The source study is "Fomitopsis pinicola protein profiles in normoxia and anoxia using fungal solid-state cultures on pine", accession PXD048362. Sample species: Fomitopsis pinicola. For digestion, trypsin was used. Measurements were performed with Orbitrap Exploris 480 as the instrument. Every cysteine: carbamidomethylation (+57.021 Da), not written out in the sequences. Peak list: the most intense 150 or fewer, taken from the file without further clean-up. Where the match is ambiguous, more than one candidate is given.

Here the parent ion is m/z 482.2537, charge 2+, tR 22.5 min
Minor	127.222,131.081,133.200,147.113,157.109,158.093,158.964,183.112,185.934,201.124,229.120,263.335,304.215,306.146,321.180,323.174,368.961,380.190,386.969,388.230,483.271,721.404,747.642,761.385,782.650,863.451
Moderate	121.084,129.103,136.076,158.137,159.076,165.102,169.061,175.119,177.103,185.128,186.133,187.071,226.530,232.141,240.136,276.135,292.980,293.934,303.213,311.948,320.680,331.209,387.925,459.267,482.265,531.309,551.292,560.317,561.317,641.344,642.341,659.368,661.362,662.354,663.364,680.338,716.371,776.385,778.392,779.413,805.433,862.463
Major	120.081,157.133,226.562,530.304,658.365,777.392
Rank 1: TGFQAQVGR, 0.99
Theoretical neutral mass: 962.4934 Da | Precursor error: -0.6 ppm | Share of listed intensity explained: 44% | Cleavages seen: 8 of 8 | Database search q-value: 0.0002 | Observed mass: 962.493 Da | Residues the ladder does not order: none
Assignments:
mz,ion
120.081,immonium F
121.084,immonium F isotope
131.081,a2
157.109,y1-H2O
158.093,y1-NH3
159.076,b2
175.119,y1
232.141,y2
276.135,FQ internal
306.146,b3
331.209,y3
459.267,y4
530.304,y5
531.309,y5 isotope
641.344,y6-NH3
658.365,y6
659.368,y6 isotope
805.433,y7
862.463,y8